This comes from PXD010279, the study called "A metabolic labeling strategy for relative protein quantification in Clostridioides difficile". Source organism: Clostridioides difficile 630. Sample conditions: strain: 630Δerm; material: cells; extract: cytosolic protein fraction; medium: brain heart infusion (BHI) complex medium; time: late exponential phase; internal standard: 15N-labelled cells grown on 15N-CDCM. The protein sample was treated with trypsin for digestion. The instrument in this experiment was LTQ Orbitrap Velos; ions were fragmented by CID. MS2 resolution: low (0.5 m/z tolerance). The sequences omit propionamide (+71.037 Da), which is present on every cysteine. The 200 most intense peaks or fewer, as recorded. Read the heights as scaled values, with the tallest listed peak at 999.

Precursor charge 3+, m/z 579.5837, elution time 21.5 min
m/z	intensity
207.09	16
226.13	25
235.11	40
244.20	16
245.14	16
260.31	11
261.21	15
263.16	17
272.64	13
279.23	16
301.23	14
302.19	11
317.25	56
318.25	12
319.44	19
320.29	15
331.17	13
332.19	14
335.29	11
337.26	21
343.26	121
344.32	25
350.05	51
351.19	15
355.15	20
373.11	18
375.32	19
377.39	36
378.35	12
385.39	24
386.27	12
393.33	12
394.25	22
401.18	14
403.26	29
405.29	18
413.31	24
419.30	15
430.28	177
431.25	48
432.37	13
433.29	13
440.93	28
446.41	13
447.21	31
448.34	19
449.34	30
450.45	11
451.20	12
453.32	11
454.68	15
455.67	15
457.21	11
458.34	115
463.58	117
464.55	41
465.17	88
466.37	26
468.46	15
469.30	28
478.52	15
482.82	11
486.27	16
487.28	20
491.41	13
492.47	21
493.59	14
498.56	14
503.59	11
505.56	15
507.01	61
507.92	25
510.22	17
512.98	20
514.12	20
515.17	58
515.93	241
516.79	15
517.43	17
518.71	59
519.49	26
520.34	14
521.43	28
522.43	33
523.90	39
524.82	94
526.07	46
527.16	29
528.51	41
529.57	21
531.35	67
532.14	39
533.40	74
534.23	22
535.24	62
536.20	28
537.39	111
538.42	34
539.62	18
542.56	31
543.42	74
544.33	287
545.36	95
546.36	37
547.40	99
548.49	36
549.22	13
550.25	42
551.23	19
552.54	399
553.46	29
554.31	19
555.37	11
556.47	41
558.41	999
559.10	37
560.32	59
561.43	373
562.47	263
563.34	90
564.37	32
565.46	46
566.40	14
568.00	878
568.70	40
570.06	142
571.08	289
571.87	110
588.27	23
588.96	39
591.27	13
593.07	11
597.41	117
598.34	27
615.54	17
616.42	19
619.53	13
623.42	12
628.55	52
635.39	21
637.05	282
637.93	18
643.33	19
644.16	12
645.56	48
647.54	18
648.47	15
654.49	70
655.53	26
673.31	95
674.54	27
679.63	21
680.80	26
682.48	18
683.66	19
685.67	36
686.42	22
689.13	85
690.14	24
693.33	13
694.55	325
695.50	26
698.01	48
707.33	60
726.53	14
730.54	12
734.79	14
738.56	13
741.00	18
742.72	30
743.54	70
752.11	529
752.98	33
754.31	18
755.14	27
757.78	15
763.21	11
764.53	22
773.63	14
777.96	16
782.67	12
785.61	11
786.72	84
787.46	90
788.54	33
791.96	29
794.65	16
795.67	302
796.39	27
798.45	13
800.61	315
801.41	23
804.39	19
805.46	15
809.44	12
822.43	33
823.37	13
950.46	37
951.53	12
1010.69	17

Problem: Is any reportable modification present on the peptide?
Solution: Yes. On the peptide: oxidation on M1.

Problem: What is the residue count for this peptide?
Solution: 15 residues in total.

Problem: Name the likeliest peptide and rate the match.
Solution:
1) M(ox)SDDIEDKNENSPAR	99%

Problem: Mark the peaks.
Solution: 343.26 [y3 +PAR]; 430.28 [y4 +S]; 544.33 [y5 +N]; 673.31 [y6 +E]; 787.46 [y7 +N]; 458.34 [y8++ +K]; 515.93 [y9++ +D]; 637.05 [y11++ +IE]; 694.55 [y12++ +D]; 463.58 [y12+++]; 752.11 [y13++ +D]; 795.67 [y14++ +S]; 235.11 [b2 +M(ox)S]; 350.05 [b3 +D]; 465.17 [b4 +D]; 707.33 [b6 +IE]; 822.43 [b7 +D]; 950.46 [b8 +K]; 597.41 [b10++ +NE]; 351.19 [b3 isotope]; 431.25 [y4 isotope]; 466.37 [b4 isotope]; 545.36 [y5 isotope]; 788.54 [y7 isotope]; 823.37 [b7 isotope]; 951.53 [b8 isotope]

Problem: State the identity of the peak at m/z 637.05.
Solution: m/z 637.05 is y11++: the last 11 residues (IEDKNENSPAR), charge 2+.